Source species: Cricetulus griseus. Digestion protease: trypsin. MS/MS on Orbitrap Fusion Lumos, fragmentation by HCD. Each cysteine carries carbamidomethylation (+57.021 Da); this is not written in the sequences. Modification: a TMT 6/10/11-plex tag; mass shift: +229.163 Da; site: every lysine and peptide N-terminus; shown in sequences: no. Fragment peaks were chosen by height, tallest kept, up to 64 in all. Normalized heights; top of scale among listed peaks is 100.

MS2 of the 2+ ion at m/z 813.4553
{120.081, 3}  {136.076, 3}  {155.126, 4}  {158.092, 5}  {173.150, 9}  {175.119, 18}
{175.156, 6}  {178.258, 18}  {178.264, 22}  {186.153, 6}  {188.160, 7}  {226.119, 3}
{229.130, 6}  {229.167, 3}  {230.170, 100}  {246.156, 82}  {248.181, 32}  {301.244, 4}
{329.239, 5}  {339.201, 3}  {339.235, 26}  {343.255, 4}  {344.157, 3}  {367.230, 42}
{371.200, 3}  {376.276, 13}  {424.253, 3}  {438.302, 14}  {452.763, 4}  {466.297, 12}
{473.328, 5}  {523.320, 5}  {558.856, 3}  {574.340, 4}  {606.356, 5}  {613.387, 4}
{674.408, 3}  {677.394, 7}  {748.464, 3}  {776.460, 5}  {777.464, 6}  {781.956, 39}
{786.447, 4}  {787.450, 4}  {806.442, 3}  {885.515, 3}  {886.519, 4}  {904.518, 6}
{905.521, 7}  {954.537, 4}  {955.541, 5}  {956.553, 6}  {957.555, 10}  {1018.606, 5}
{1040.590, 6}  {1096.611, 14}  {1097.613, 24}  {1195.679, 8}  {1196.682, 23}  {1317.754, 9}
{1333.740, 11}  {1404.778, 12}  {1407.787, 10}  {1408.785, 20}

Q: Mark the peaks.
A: y1-NH3 158.092 | y1 175.119 | y2-NH3 229.130 | intact tag 230.170 | y2 246.156 | a1 339.235 | y3-NH3 344.157 | b1 367.230 | a2 438.302 | b2 466.297 | b3 523.320 | b4-CH4SO 606.356 | b5-CH4SO 677.394 | b6-CH4SO 776.460 | y8 786.447 | y9 885.515 | b8-CH4SO 904.518 | y10 956.553 | y12-CH4SO 1096.611 | y13-CH4SO 1195.679

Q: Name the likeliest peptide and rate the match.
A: {"HVGM(+15.99)AVAGLLADAR": 0.99}